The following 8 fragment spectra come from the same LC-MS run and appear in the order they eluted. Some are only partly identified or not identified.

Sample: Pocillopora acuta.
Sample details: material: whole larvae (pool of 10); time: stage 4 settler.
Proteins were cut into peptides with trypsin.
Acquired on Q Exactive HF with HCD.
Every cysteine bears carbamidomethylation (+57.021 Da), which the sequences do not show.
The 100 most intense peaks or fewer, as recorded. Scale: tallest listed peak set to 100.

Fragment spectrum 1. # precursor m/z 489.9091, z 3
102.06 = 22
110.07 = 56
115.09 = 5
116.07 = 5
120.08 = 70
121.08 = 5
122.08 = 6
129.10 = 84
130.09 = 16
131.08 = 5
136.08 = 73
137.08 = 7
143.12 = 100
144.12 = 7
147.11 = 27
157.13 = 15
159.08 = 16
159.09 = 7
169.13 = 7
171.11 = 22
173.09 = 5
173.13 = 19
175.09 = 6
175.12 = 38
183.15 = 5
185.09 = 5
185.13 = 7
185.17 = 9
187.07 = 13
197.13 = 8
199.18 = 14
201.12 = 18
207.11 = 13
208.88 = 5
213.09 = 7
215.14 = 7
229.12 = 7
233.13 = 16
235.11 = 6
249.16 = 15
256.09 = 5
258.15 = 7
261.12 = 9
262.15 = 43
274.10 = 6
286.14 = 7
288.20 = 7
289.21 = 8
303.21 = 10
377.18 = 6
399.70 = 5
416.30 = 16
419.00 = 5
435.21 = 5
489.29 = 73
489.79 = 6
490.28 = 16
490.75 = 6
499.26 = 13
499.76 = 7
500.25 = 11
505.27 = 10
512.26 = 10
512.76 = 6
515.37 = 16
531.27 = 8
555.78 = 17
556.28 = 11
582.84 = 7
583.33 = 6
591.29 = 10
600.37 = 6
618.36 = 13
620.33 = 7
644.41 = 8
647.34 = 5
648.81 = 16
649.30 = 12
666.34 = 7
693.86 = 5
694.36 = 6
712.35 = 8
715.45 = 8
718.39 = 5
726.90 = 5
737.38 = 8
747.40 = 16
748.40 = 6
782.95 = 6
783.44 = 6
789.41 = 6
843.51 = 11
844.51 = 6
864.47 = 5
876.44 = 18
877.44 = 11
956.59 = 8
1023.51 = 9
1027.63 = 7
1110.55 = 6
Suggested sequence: GIDASFEELKDSR isolated at M+1
Chance of being right: 0.99
Other contenders: none
Mods: none; Backbone bonds with an ion: 11 of 12; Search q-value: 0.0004
Peaks accounted for: a2 (143.12); immonium F (120.08); y2 (262.15); y1 (175.12); immonium E (102.06); b2 (171.11); y7 (876.44); y9++ (555.78); y11++ (648.81); y6 (747.40); y5 (618.36); y11++ 13C (649.30); y9++ 13C (556.28); y7 13C (877.44); y8++ (512.26); y4 (505.27); y10++ (591.29); y8 (1023.51); a2 13C (144.12); b3 (286.14); a3 (258.15); y6 13C (748.40); y8++ 13C (512.76); y9 (1110.55); y3 (377.18); internal-DAS (274.10); immonium F 13C (121.08); internal-DAS-H2O (256.09)

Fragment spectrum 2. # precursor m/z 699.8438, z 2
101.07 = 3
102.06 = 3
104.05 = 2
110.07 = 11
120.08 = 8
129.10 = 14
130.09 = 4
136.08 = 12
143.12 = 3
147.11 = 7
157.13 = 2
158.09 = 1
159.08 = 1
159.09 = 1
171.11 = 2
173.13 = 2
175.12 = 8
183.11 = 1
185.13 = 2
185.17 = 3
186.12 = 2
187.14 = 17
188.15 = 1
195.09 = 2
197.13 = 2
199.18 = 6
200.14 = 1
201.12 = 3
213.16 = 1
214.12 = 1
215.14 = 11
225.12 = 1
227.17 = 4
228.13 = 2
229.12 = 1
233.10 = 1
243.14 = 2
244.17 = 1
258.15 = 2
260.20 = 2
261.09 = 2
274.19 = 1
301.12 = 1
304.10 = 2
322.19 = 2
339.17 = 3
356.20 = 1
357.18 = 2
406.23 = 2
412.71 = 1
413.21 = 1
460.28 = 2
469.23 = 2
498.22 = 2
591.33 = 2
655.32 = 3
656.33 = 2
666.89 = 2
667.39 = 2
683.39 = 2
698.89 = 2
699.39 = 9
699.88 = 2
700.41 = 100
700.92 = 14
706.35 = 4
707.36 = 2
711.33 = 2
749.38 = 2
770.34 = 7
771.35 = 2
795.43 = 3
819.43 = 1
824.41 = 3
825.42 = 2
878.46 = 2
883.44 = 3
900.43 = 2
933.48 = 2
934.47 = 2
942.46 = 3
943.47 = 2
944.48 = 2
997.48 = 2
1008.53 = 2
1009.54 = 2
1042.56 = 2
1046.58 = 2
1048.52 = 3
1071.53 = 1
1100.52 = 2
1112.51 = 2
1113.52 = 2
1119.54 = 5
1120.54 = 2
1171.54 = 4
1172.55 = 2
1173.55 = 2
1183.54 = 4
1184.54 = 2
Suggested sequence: TLADNLDSVM[Oxidation]FR isolated at M+1
Chance of being right: 0.99
Other contenders: none
Mods: oxidation on M10; Backbone bonds with an ion: 8 of 11; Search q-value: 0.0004
Peaks accounted for: a2 (187.14); b2 (215.14); immonium F (120.08); y1 (175.12); y6 (770.34); y10-CH4SO (1119.54); y10 (1183.54); y6-CH4SO (706.35); y5 (655.32); y7 (883.44); y9-CH4SO (1048.52); y8-CH4SO (933.48); y6 13C (771.35); y10-CH4SO 13C (1120.54); y10 13C (1184.54); y9 (1112.51); b2-H2O (197.13); y2 (322.19); y8 (997.48); y5-CH4SO (591.33); immonium M (104.05); y5 13C (656.33); y6-CH4SO 13C (707.36); y9 13C (1113.52); b5-NH3 (498.22); a2 13C (188.15); internal-ADN (301.12); y1-NH3 (158.09)

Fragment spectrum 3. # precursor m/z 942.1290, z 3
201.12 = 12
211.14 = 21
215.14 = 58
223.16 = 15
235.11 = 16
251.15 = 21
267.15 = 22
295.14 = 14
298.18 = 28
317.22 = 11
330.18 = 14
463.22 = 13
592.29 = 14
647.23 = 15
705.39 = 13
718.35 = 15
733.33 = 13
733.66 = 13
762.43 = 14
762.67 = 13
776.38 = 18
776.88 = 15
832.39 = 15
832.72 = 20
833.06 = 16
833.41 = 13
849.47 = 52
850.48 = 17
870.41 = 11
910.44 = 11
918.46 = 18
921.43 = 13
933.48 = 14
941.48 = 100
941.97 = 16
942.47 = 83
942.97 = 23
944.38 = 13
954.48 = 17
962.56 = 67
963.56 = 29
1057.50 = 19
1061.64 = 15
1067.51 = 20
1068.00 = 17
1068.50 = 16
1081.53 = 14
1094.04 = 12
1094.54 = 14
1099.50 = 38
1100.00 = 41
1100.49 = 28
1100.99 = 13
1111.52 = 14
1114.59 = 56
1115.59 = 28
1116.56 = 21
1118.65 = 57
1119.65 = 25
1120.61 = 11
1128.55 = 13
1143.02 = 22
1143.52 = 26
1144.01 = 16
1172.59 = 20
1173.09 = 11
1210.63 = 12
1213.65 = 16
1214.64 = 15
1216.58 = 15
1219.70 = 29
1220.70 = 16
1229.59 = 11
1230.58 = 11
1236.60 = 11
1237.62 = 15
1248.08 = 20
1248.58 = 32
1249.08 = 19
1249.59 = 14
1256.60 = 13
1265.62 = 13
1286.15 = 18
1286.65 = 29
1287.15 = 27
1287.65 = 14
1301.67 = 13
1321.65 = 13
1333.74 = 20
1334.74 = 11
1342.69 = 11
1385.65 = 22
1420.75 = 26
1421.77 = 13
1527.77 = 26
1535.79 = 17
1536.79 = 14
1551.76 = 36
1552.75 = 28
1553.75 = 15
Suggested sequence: FFADGVSQGSYHWQVPVSISSSANPR isolated at M+1
Chance of being right: 0.90
Other contenders: none
Mods: none; Backbone bonds with an ion: 8 of 25; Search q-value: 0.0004
Peaks accounted for: y11 (1114.59); y11 13C (1115.59); y14 (1527.77); a2 (267.15); y9 (918.46); y12 (1213.65); y7 (718.35); b2 (295.14); y20++ 13C (1094.54); y24-NH3++ (1256.60); y20++ (1094.04); y23++ (1229.59)

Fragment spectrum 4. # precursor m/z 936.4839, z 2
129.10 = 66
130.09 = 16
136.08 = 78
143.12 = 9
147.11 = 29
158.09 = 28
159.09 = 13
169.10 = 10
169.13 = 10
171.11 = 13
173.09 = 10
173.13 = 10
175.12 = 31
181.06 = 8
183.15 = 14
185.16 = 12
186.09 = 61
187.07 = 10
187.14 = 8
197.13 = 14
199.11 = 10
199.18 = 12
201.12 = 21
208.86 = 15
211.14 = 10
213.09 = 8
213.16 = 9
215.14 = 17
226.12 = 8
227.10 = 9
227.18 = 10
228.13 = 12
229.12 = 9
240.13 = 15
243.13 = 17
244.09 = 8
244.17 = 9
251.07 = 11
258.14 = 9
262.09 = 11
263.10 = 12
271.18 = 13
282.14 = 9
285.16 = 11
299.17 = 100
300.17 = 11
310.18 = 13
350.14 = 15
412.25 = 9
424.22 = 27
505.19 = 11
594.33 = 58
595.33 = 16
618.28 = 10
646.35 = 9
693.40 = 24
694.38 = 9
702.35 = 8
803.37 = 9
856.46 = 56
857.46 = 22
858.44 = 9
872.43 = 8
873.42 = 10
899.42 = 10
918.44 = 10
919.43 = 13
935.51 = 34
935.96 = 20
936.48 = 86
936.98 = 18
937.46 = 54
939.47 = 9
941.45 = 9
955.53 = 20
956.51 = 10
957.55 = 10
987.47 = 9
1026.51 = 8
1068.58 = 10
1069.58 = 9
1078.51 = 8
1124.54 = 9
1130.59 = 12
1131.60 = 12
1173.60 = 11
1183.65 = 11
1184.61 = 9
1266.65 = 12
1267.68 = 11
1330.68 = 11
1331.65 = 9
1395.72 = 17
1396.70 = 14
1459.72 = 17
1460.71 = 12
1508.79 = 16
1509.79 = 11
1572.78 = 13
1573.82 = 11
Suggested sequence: NAIIEM[Oxidation]DLVYVGINYK isolated at M+1
Chance of being right: 0.99
Other contenders: none
Mods: oxidation on M6; Backbone bonds with an ion: 13 of 15; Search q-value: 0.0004
Peaks accounted for: b3 (299.17); immonium Y (136.08); y1-H2O (129.10); b2 (186.09); y5 (594.33); y7 (856.46); y1 (147.11); a2 (158.09); y3 (424.22); y6 (693.40); y7 13C (857.46); internal-DL-CO (201.12); y8 (955.53); y12-CH4SO (1395.72); internal-IE (243.13); internal-IE-CO (215.14); y12 (1459.72); y5 13C (595.33); y1-NH3 (130.09); y2 (310.18); a3 (271.18); y13 (1572.78); internal-GI (171.11); y12 13C (1460.71); internal-II-CO (199.18); internal-IN (228.13); internal-LV-CO (185.16); internal-GIN (285.16); y11 (1330.68); y10 (1183.65); b3 13C (300.17); b8-NH3 (899.42); internal-II (227.18); internal-LV (213.16); b3-NH3 (282.14); internal-DL (229.12); b7 (803.37); internal-GI-CO (143.12); b4 (412.25)

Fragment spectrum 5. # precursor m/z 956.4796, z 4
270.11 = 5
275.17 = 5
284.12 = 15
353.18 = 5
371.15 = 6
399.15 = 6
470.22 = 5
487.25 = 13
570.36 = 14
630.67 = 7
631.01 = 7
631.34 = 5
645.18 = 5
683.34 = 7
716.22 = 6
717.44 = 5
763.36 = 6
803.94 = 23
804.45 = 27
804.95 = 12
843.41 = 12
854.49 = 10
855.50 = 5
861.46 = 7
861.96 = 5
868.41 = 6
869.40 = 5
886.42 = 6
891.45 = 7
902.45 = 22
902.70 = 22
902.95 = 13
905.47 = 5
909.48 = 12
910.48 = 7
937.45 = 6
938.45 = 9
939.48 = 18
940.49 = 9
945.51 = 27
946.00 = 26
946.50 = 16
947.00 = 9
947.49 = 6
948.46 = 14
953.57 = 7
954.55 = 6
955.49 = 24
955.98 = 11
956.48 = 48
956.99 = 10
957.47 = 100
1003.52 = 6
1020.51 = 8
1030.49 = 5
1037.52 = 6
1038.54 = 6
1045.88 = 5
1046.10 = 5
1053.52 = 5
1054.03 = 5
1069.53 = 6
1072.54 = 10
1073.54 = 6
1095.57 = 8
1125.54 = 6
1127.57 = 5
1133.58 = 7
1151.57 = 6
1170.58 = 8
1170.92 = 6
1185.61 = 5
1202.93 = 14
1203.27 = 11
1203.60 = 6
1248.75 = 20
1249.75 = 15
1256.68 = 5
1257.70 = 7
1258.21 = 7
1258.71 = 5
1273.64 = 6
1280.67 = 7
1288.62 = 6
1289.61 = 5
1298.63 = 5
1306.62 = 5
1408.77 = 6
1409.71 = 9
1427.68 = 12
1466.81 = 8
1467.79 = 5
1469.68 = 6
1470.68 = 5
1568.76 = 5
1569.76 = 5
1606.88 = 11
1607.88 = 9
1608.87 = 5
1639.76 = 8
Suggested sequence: EQLETDGIKEYYVFTDPADPTCPVVVHFPLVNK isolated at M+2
Chance of being right: 0.90
Other contenders: none
Mods: only the fixed ones; Backbone bonds with an ion: 13 of 32; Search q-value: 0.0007
Peaks accounted for: y17++ (945.51); y14++ 13C (804.45); y17++ 13C (946.00); y14++ (803.94); y11 (1248.75); y17++ 13C2 (946.50); y11 13C (1249.75); internal-DPA (284.12); y5 (570.36); y14++ 13C2 (804.95); prec++++ (955.98); y14 (1606.88); y7 (854.49); y14 13C (1607.88); y17++ 13C3 (947.00); y17+++ (630.67); y8 (953.57); y17+++ 13C (631.01); y15++ (861.46); b10-H2O (1125.54); b8-H2O (868.41); b12 (1469.68); internal-DPAD (399.15); b8 (886.42); b11-H2O (1288.62); y12 (1408.77); y7 13C (855.50); b11 (1306.62); b3-H2O (353.18); y6 (717.44); y15++ 13C (861.96); b13 (1568.76); b12 13C (1470.68); y17+++ 13C2 (631.34); y14 13C2 (1608.87); b11-NH3 (1289.61); b8-NH3 (869.40); b13 13C (1569.76)

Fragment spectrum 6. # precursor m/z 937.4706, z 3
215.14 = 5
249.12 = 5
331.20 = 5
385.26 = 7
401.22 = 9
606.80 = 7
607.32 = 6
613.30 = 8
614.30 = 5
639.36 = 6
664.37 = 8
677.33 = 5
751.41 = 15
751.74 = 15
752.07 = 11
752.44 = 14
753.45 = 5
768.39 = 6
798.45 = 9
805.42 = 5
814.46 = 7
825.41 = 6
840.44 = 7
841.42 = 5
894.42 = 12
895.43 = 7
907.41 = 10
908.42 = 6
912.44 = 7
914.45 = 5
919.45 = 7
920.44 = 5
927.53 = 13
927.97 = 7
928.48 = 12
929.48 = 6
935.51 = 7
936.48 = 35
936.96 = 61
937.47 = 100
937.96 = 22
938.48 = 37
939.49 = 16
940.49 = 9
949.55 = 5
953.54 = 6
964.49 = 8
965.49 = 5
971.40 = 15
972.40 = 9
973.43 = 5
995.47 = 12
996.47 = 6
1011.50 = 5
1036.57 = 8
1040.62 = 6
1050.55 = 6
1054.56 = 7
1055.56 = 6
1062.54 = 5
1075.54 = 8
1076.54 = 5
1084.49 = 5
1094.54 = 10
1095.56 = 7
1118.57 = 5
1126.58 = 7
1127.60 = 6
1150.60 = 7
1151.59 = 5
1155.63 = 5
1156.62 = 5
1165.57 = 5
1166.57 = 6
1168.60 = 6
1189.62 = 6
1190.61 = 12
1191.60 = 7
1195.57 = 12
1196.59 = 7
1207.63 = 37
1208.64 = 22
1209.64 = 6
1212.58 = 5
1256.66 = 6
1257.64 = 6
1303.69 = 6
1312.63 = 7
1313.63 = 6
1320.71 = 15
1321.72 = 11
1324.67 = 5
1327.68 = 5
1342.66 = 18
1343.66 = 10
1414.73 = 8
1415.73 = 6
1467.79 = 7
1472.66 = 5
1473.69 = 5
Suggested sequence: VLHAAFIPFGDITDVQIPM[Oxidation]DYSSQK isolated at M+2
Chance of being right: 0.60
Other contenders: other (0.40)
Peaks accounted for: y8 (971.40); b7 (752.44); y8-CH4SO (907.41); y8 13C (972.40); b11-H2O (1150.60); y8-CH4SO 13C (908.42); b11 (1168.60); b6 (639.36); y9 (1084.49)

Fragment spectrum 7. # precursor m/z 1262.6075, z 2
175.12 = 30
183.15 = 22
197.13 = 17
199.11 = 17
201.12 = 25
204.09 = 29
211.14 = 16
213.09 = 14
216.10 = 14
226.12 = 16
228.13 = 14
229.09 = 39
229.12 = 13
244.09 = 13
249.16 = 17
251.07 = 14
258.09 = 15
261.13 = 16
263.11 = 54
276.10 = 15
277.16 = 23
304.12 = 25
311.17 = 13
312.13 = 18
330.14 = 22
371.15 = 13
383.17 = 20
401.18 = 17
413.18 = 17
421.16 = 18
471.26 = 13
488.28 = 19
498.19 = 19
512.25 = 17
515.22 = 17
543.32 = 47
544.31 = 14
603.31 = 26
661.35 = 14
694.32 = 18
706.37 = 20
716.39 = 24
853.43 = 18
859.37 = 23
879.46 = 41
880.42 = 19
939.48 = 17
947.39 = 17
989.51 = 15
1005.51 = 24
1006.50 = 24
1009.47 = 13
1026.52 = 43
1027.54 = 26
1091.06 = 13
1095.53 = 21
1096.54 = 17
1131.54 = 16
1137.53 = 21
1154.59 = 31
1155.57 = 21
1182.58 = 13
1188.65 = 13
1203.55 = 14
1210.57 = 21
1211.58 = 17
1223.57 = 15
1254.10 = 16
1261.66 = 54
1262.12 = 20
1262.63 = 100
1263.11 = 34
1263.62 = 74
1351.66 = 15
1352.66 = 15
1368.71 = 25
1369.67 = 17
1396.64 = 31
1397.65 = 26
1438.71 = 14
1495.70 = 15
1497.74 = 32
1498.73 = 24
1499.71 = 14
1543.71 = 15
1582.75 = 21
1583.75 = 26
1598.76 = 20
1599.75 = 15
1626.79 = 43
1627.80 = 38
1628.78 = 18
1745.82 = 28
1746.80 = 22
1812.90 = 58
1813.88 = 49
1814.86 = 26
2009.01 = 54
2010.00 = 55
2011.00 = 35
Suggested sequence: NNTANPVWEETLQFYLDQNVK isolated at M+1
Chance of being right: 0.98
Other contenders: none
Mods: none; Backbone bonds with an ion: 14 of 20; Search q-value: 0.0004
Peaks accounted for: prec++ 13C (1262.63); y14 (1812.90); y16 13C (2010.00); y16 (2009.01); y13 (1626.79); y8 (1026.52); y7 (879.46); b2 (229.09); y13 13C (1627.80); y16 13C2 (2011.00); y12 (1497.74); y9 (1154.59); y5 (603.31); y11 (1368.71); y6 (716.39); b3 (330.14); prec++ (1262.12); b4-H2O (383.17); b5-NH3 (498.19); y4 (488.28); b3-H2O (312.13); b7-NH3 (694.32); b5 (515.22); b4 (401.18); internal-PVWE (512.25); y11-NH3 (1351.66); y11-NH3 13C (1352.66); y4-NH3 (471.26); internal-NPV (311.17)

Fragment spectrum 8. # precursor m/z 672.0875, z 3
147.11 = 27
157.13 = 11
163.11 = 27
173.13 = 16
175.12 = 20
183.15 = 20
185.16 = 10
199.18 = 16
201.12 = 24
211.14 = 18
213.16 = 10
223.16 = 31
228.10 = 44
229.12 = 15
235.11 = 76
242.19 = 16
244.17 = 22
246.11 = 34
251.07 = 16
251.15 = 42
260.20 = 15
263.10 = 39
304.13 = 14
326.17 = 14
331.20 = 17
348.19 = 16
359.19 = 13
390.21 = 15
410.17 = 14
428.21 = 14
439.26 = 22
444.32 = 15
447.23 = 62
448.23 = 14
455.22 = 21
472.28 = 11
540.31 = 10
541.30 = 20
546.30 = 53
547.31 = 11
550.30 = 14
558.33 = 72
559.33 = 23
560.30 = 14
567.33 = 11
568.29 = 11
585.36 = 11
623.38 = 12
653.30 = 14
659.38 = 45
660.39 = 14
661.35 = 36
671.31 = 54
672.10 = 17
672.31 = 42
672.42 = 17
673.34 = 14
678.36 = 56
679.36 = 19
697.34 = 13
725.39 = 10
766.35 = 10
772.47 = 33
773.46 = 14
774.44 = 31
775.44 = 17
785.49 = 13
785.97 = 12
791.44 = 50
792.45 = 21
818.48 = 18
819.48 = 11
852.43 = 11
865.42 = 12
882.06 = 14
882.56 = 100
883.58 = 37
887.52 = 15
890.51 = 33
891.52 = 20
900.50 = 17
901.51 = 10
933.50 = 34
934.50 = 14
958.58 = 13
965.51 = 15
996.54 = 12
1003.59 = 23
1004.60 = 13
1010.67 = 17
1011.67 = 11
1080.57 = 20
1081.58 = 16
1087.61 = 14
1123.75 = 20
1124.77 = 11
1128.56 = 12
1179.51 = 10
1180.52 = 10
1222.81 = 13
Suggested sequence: HLLDAQIVLKPLLDIALK isolated at M+1
Chance of being right: 0.99
Other contenders: none
Mods: none; Backbone bonds with an ion: 10 of 17; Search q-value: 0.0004
Peaks accounted for: y8 (882.56); b6 (678.36); b7 (791.44); b2 (251.15); b8 (890.51); a2 (223.16); y1 (147.11); b9 (1003.59); internal-PLLD (439.26); b7 13C (792.45); y10 (1123.75); b8 13C (891.52); b6 13C (679.36); y2-H2O (242.19); y2 (260.20); y4 (444.32); internal-LDAQ (428.21); b5 (550.30); y16++ (882.06); y11 (1222.81); b9 13C (1004.60)